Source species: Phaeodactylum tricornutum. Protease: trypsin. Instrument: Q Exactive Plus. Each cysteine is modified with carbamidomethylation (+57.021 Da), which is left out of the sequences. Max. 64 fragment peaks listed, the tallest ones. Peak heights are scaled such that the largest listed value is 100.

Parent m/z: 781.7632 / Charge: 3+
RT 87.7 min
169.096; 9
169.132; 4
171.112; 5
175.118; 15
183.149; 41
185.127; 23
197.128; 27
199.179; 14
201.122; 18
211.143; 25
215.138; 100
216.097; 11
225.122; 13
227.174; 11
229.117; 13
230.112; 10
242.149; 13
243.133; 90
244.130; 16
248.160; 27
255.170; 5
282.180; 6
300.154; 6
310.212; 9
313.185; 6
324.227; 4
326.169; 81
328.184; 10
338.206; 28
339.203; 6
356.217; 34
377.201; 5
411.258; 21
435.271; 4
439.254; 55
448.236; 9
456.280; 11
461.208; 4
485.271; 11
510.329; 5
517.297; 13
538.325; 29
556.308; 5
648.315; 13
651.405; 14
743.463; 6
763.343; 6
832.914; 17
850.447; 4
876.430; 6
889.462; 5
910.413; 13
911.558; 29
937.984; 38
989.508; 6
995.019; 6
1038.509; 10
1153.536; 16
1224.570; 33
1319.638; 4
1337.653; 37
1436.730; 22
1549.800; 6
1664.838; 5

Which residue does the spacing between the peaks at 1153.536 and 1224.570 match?
The difference is 71.034, which corresponds to alanine (A), residue mass 71.037.

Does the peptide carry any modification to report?
Nope.

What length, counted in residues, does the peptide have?
It has 21 residues.

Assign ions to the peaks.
[(248.160, "y2 +TK"), (377.201, "y3 +E"), (448.236, "y4 +A"), (648.315, "y6 +AE"), (763.343, "y7 +D"), (910.413, "y8 +F"), (1038.509, "y9 +K"), (1153.536, "y10 +D"), (1224.570, "y11 +A"), (1337.653, "y12 +I"), (1436.730, "y13 +V"), (1549.800, "y14 +I"), (1664.838, "y15 +D"), (832.914, "y15^2"), (889.462, "y16^2 +I"), (937.984, "y17^2 +P"), (243.133, "b2 +EI"), (356.217, "b3 +L"), (1319.638, "y12-H2O"), (225.122, "b2-H2O"), (338.206, "b3-H2O"), (215.138, "a2"), (183.149, "LP-CO internal"), (185.127, "IA internal"), (199.179, "IL-CO internal"), (201.122, "ID-CO internal"), (211.143, "LP internal"), (227.174, "IL internal"), (229.117, "ID internal"), (244.130, "DK internal"), (300.154, "IAD internal"), (324.227, "LLP internal"), (326.169, "PID internal"), (328.184, "DIV internal"), (439.254, "LPID internal"), (538.325, "PIDIV internal"), (651.405, "PIDIVI internal")]

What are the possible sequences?
1) EILLPIDIVIADKFDAEAETK - 99%

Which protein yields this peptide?
Phosphoglycerate kinase (PGK1, Q9M7P7), residues 303 to 323.

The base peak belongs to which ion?
The peak at m/z 215.138 is the ion a2, which here means the first 2 residues (EI), charge 1+, minus CO.